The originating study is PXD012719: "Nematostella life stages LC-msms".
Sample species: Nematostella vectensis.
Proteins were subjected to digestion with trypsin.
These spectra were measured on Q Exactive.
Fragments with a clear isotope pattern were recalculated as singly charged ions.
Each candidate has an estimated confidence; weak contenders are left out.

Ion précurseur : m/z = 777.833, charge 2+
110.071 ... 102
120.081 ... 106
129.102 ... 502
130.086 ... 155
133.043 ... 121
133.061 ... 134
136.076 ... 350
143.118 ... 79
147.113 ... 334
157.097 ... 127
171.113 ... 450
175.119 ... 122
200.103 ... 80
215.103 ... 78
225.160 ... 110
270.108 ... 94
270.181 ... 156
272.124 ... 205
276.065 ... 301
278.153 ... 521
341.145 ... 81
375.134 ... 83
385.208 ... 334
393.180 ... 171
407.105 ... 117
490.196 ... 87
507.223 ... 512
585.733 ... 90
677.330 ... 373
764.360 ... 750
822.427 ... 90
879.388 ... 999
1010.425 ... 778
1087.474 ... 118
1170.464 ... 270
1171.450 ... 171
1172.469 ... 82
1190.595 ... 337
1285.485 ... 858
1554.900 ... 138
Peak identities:
y(8): 879.39
y(11): 1285.49
y(9): 1010.43
y(7): 764.36
y(2): 278.15
y(4): 507.22
y(1)-H2O: 129.10
b(2): 171.11
y(6): 677.33
y(1): 147.11
b(4): 385.21
DC(cam) internal: 276.07
y(10): 1170.46
GVD internal: 272.12
y(3): 393.18
b(3): 270.18
y(1)-NH3: 130.09
GV internal: 157.10
immonium C(cam): 133.04
DC(cam)M internal: 407.11
y(10)^2: 585.73
y(4)-NH3: 490.20
VDC(cam) internal: 375.13
a(2): 143.12
VD internal: 215.10
Proposed sequence: LGVDC(cam)MDSGINDMK 99%
Modifications: carbamidomethylation on C5
Calculated mass: 1553.6524 Da
Bonds covered: 11 of 13